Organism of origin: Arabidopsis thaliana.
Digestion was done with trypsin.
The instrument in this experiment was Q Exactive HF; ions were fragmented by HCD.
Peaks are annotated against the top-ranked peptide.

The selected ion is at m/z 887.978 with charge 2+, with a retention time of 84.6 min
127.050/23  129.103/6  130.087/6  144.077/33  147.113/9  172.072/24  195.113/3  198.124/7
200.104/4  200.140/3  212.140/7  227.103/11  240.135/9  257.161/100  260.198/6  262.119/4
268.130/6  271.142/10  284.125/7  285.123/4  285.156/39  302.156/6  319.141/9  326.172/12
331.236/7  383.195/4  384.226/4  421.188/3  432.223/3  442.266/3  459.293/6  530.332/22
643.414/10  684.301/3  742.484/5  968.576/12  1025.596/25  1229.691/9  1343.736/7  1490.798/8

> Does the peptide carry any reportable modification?
Yes. Modification list: carbamidomethylation on the N-terminus.

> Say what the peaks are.
y1-H2O+ (129.103), y1-NH3+ (130.087), a1+ (144.077), y1+ (147.113), b1+ (172.072), internal AQ (200.104), internal PE (227.103), a2+ (257.161), y2+ (260.198), internal FN (262.119), b2-NH3+ (268.130), internal AQA (271.142), internal GPE (284.125), b2+ (285.156), internal FNG (319.141), internal PEV (326.172), y3+ (331.236), internal GPEV (383.195), internal IAQA (384.226), b3+ (432.223), y4-NH3+ (442.266), y4+ (459.293), y5+ (530.332), y6+ (643.414), y7+ (742.484), y9+ (968.576), y10+ (1025.596), y12+ (1229.691), y13+ (1343.736), y14+ (1490.798)

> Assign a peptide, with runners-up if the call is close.
* [Carbamidomethyl]-NIFNGFGPEVIAQALK - 85%
* none of these - 15%